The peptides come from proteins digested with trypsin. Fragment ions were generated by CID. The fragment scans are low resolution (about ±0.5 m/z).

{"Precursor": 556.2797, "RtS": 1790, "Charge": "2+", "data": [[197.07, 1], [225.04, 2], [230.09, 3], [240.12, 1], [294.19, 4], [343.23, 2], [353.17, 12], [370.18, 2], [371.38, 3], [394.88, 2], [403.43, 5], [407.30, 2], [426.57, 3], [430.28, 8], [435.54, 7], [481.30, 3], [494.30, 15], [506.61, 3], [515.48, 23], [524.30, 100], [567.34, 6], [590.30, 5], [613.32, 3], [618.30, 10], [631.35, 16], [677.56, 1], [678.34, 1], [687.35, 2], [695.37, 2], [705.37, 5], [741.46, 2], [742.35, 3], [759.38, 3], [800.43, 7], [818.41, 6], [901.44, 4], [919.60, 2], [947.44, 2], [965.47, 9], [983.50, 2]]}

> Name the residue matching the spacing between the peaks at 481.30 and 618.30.
The gap comes to 137.00. The residue that fits is histidine (H), residue mass 137.06.

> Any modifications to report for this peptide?
Yes, the peptide carries cyclisation to pyroglutamate on the N-terminus and oxidation on M8.

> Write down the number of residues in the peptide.
9 residues in total.

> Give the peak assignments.
y2 +M[Oxidation]K (294.19), y3 +L (407.30), y4 +S (494.30), y5 +H (631.35), y6 +Q (759.38), b2 +[Gln->pyro-Glu]-QL (225.04), b3 +Q (353.17), b4 +Q (481.30), b5 +H (618.30), b6 +S (705.37), b7 +L (818.41), b8 +M[Oxidation] (965.47), y5-H2O (613.32), y6-H2O (741.46), y6-NH3 (742.35), b6-H2O (687.35), b7-H2O (800.43), b8-H2O (947.44), a5 (590.30)

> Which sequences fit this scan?
- [Gln->pyro-Glu]-QLQQHSLM[Oxidation]K (99%)

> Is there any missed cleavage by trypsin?
There are none.

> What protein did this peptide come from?
Leucine-rich repeat transmembrane neuronal protein 4 (Lrrtm4, Q80XG9, Mus musculus), residues 456 to 464 (not unique: other genes encoding it, 1).

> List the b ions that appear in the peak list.
b2, b3, b4, b5, b6, b7 and b8.

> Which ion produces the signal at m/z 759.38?
The ion y6 gives the peak at m/z 759.38; it corresponds to the last 6 residues (QHSLMK), charge 1+.